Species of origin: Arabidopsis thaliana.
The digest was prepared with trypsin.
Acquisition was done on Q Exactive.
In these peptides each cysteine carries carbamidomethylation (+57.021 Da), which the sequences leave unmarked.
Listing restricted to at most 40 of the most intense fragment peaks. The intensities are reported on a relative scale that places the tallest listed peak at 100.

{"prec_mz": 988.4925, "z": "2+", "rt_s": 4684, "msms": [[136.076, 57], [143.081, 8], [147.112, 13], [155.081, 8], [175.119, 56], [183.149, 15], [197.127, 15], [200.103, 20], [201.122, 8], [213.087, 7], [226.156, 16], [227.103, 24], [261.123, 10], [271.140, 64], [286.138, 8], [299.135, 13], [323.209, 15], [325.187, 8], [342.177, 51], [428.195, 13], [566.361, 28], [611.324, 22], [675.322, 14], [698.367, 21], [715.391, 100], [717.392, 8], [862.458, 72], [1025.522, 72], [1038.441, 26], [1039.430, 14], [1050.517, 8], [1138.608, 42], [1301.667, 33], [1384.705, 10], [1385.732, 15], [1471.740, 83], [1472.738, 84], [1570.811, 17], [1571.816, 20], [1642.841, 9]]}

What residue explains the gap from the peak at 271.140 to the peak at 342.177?
Gap 71.037: alanine (A), residue mass 71.037.

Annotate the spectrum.
mz,ion
136.076,Y immonium
143.081,b2
175.119,y1
200.103,int(AQ)
271.140,b3
342.177,b4
428.195,int(PCGI)
698.367,y6-NH3
715.391,y6
862.458,y7
1025.522,y8
1138.608,y9
1301.667,y10
1384.705,y11-CH4SO
1471.740,y12-CH4SO
1472.738,y12-CH4SO isotope
1570.811,y13-CH4SO
1571.816,y13-CH4SO isotope

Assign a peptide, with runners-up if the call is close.
AAQAVSM[Oxidation]YLYFPCGIIR
Estimated probability: 99%
Could also be: none

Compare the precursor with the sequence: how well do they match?
m/z calculated: 988.4921. Resulting error: +0.4 ppm.

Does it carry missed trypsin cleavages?
None were missed.